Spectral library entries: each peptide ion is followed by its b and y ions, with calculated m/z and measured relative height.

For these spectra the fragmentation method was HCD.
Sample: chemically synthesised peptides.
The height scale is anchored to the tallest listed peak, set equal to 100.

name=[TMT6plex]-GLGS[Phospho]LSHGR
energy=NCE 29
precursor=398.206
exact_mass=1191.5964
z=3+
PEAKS
175.119 | 23 y1
185.103 | 64 y3++
228.619 | 40 y4++
232.140 | 50 y2
285.161 | 4 y5++
287.192 | 9 b1
369.199 | 77 y3
400.276 | 23 b2
456.231 | 100 y4
457.297 | 31 b3
569.315 | 3 y5
$$$$

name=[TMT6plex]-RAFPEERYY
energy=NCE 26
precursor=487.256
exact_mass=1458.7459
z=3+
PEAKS
182.081 | 21 y1
193.639 | 10 b1++
229.158 | 11 b2++
302.692 | 26 b3++
345.145 | 14 y2
351.218 | 5 b4++
415.740 | 49 b5++
428.695 | 68 y6++
480.261 | 31 b6++
501.246 | 14 y3
558.312 | 8 b7++
630.288 | 54 y4
759.331 | 39 y5
856.384 | 100 y6
1003.452 | 18 y7
1074.489 | 8 y8
$$$$

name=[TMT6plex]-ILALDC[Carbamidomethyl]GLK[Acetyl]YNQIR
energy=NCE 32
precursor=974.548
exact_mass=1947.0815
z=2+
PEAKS
175.119 | 22 y1
288.203 | 4 y2
343.254 | 100 b1
416.262 | 6 y3
456.338 | 68 b2
527.375 | 66 b3
530.305 | 9 y4
597.308 | 2 y9++
628.368 | 5 b9++
640.460 | 27 b4
693.368 | 14 y5
755.486 | 63 b5
830.950 | 4 b12++
863.473 | 13 y6
915.517 | 10 b6
972.539 | 14 b7
976.557 | 6 y7
1033.579 | 15 y8
1085.623 | 17 b8
1193.609 | 70 y9
1255.728 | 18 b9
1308.636 | 30 y10
1418.792 | 3 b10
1421.721 | 25 y11
1492.758 | 30 y12
1532.834 | 3 b11
1605.842 | 26 y13
$$$$

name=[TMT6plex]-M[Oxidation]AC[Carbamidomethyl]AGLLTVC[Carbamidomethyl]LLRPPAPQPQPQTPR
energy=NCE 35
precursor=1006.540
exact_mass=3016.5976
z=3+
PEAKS
175.119 | 2 y1
272.172 | 2 y2
377.206 | 1 b1
657.352 | 3 y12++
823.442 | 2 y7
849.416 | 1 b6
852.962 | 1 b13++
928.502 | 1 y16++
962.500 | 1 b7
978.036 | 1 y17++
985.533 | 100 b16++
1028.560 | 2 y18++
1048.553 | 2 y9
1085.102 | 2 y19++
1170.154 | 3 y21++
1205.673 | 3 y22++
1216.643 | 1 y11
1285.688 | 3 y23++
1313.696 | 9 y12
1321.207 | 4 y24++
$$$$

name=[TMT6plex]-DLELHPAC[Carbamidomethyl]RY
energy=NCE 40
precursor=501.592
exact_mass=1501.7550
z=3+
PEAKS
182.081 | 1 y1
333.655 | 9 y5++
338.182 | 1 y2
345.197 | 18 b1
402.185 | 2 y6++
419.237 | 3 b5++
458.281 | 18 b2
498.213 | 7 y3
569.250 | 18 y4
587.324 | 100 b3
666.303 | 66 y5
700.408 | 34 b4
803.362 | 2 y6
837.467 | 1 b5
$$$$

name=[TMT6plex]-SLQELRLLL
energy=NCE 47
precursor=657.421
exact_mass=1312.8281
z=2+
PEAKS
132.102 | 5 y1
245.186 | 12 y2
317.202 | 57 b1
430.286 | 64 b2
478.790 | 28 b6++
514.371 | 28 y4
535.332 | 3 b7++
558.345 | 73 b3
591.874 | 1 b8++
627.455 | 32 y5
687.387 | 100 b4
756.498 | 4 y6
800.472 | 23 b5
884.556 | 12 y7
997.640 | 9 y8
$$$$

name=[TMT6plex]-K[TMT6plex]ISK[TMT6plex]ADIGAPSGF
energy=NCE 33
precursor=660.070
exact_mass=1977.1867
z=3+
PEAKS
166.086 | 43 y1
223.108 | 27 y2
294.218 | 7 b1++
310.140 | 20 y3
350.760 | 4 b2++
394.276 | 2 b3++
407.193 | 100 y4
478.230 | 7 y5
572.905 | 6 b4++
587.428 | 4 b1
608.423 | 5 b5++
648.335 | 2 y7
665.937 | 80 b6++
700.512 | 1 b2
722.479 | 13 b7++
750.990 | 65 b8++
786.508 | 85 b9++
878.550 | 7 b11++
907.061 | 6 b12++
$$$$

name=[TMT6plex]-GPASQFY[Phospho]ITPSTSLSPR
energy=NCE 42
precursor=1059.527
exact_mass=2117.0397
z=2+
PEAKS
175.119 | 46 y1
272.172 | 74 y2
287.192 | 100 b1
359.204 | 32 y3
384.244 | 16 b2
455.282 | 58 b3
472.288 | 17 y4
542.314 | 49 b4
559.320 | 33 y5
660.367 | 13 y6
670.372 | 61 b5
747.400 | 4 y7
817.441 | 35 b6
844.452 | 39 y8
945.500 | 12 y9
1058.584 | 5 y10
1060.470 | 18 b7
1173.554 | 9 b8
$$$$

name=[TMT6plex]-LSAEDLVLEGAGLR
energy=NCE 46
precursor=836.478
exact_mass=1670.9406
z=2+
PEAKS
175.119 | 56 y1
288.203 | 5 y2
343.254 | 33 b1
345.224 | 7 y3
416.262 | 6 y4
430.286 | 26 b2
473.283 | 44 y5
501.323 | 13 b3
630.366 | 13 b4
715.410 | 6 y7
745.393 | 100 b5
814.478 | 4 y8
858.477 | 32 b6
927.562 | 22 y9
957.545 | 12 b7
1042.589 | 4 y10
1070.630 | 1 b8
1171.632 | 1 y11
1242.669 | 2 y12
1329.701 | 3 y13
1497.836 | 1 b13
$$$$

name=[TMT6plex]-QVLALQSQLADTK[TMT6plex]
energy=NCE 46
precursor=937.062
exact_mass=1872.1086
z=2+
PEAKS
358.229 | 100 b1
376.276 | 15 y1
457.297 | 55 b2
477.323 | 25 y2
570.381 | 42 b3
592.350 | 5 y3
641.418 | 30 b4
663.387 | 4 y4
754.502 | 6 b5
776.472 | 2 y5
882.561 | 3 b6
$$$$

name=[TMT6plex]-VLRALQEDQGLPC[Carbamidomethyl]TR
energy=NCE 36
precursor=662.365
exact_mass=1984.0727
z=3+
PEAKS
175.119 | 23 y1
267.129 | 12 y4++
276.167 | 5 y2
299.716 | 8 b3++
329.239 | 7 b1
335.234 | 3 b4++
391.776 | 4 b5++
436.197 | 4 y3
442.323 | 7 b2
455.805 | 6 b6++
520.327 | 15 b7++
533.250 | 53 y4
577.840 | 100 b8++
641.869 | 18 b9++
646.334 | 6 y5
670.380 | 72 b10++
703.356 | 26 y6
726.922 | 51 b11++
772.386 | 1 y13++
782.545 | 3 b5
828.928 | 9 y14++
831.414 | 56 y7
855.464 | 4 b13++
905.988 | 7 b14++
910.604 | 2 b6
946.441 | 18 y8
1039.646 | 2 b7
1075.484 | 14 y9
1154.673 | 5 b8
1203.542 | 6 y10
1316.626 | 4 y11
1339.753 | 9 b10
1387.663 | 6 y12
1452.837 | 6 b11
$$$$

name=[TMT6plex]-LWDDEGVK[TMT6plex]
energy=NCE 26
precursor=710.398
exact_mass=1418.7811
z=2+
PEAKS
343.254 | 76 b1
376.276 | 47 y1
475.344 | 8 y2
529.334 | 25 b2
532.366 | 43 y3
644.361 | 100 b3
661.408 | 85 y4
759.387 | 82 b4
776.435 | 87 y5
888.430 | 31 b5
891.462 | 31 y6
945.452 | 11 b6
1044.520 | 25 b7
1077.541 | 66 y7
$$$$